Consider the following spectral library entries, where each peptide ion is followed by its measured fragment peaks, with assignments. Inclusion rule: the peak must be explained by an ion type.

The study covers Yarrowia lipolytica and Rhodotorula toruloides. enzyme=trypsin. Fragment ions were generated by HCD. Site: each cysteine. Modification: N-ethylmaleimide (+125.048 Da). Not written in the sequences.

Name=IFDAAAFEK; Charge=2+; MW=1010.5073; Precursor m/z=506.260
#M/Z, relative abundance %, assignment
120.080, 30, imm(F)
129.101, 6, y1-H2O+
130.085, 3, y1-NH3+
147.112, 7, y1+
214.117, 6, AAA internal
233.164, 60, a2+
235.107, 2, FD-CO internal
258.108, 5, DAA internal
258.144, 2, y2-H2O+
261.158, 15, b2+
263.101, 3, FD internal
276.154, 6, y2+
329.145, 8, DAAA internal
334.139, 3, FDA internal
376.185, 6, b3+
406.192, 5, y3-NH3+
423.223, 10, y3+
494.260, 8, y4+
565.297, 11, y5+
636.334, 19, y6+
751.361, 100, y7+
880.423, 2, y8-H2O+
898.430, 51, y8+
END
Conf.: near certain, 99%

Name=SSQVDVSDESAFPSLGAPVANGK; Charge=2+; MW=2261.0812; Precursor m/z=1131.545
#M/Z, relative abundance %, assignment
129.065, 2, GA internal
204.133, 4, y2+
228.135, 1, QV internal
285.120, 3, b3-H2O+
303.129, 7, b3+
318.177, 4, y3+
332.108, 2, SDE internal
343.161, 4, QVD internal
374.204, 2, a4+
389.213, 9, y4+
402.198, 5, b4+
499.215, 5, b5-H2O+
517.224, 13, b5+
568.309, 3, y6-NH3+
585.335, 41, y6+
588.295, 3, a6+
598.281, 5, b6-H2O+
616.293, 12, b6+
656.372, 9, y7+
713.393, 25, y8+
818.356, 3, b8+
826.477, 5, y9+
913.508, 4, y10+
929.387, 3, b9-H2O+
947.400, 6, b9+
992.546, 4, y11-H2O+
993.533, 4, y11-NH3+
1010.561, 100, y11+
1016.414, 3, b10-H2O+
1087.449, 8, b11-H2O+
1105.462, 7, b11+
1122.538, 2, precursor-H2O++
1157.628, 29, y12+
1228.667, 12, y13+
1234.521, 6, b12-H2O+
1252.530, 13, b12+
1315.701, 17, y14+
1444.731, 6, y15+
1559.762, 9, y16+
1646.798, 25, y17+
1745.873, 4, y18+
1860.884, 6, y19+
END
Conf.: near certain, 99%

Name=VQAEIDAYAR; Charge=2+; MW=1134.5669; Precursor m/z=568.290
#M/Z, relative abundance %, assignment
136.075, 11, imm(Y)
159.075, 3, DA-CO internal
175.118, 9, y1+
187.070, 5, DA internal
200.103, 3, QA internal
200.139, 3, a2+
211.107, 11, b2-NH3+
228.133, 29, b2+
235.107, 2, AY internal
299.171, 7, b3+
306.144, 3, AYA internal
480.256, 12, y4+
509.749, 13, y9-H2O++
518.757, 3, y9++
595.283, 14, y5+
708.365, 16, y6+
837.407, 20, y7+
908.445, 100, y8+
1019.478, 13, y9-NH3+
END
Conf.: near certain, 99%

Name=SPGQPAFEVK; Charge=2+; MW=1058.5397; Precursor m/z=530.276
#M/Z, relative abundance %, assignment
120.080, 1, imm(F)
129.102, 3, y1-H2O+
130.086, 2, y1-NH3+
147.112, 7, y1+
155.081, 1, PG internal
157.097, 19, a2+
185.092, 15, b2+
186.087, 5, GQ internal
224.103, 5, b3-H2O+
242.113, 6, b3+
246.181, 11, y2+
283.140, 12, PGQ internal
316.165, 2, PAF internal
342.177, 7, a4+
345.695, 6, y6++
352.162, 4, b4-H2O+
353.146, 3, b4-NH3+
357.214, 1, y3-H2O+
370.172, 31, b4+
375.224, 3, y3+
400.718, 3, y7-H2O++
445.209, 9, PAFE internal
478.248, 7, y9-NH3++
486.761, 35, y9++
521.271, 3, precursor-H2O++
521.765, 4, precursor-NH3++
522.292, 4, y4+
538.262, 1, b6+
544.277, 7, PAFEV internal
593.328, 3, y5+
685.331, 2, b7+
690.382, 100, y6+
796.361, 1, b8-H2O+
800.426, 1, y7-H2O+
801.413, 5, y7-NH3+
814.372, 6, b8+
818.438, 4, y7+
858.438, 3, y8-NH3+
875.461, 35, y8+
913.441, 2, b9+
972.513, 1, y9+
END
Conf.: near certain, 99%

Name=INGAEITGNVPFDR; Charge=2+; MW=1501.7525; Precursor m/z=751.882
#M/Z, relative abundance %, assignment
120.080, 45, imm(F)
175.118, 25, y1+
200.138, 6, a2+
228.134, 13, b2+
243.108, 5, NGA internal
258.109, 5, GAE internal
285.154, 14, b3+
311.173, 8, NVP internal
339.168, 7, b4-NH3+
356.193, 5, b4+
372.150, 12, NGAE internal
468.207, 10, b5-NH3+
485.235, 10, b5+
534.267, 67, y4+
633.335, 11, y5+
747.375, 11, y6+
804.397, 46, y7+
905.445, 100, y8+
969.499, 10, b10+
1018.529, 48, y9+
1147.569, 44, y10+
1218.607, 10, y11+
1275.627, 32, y12+
END
Conf.: near certain, 99%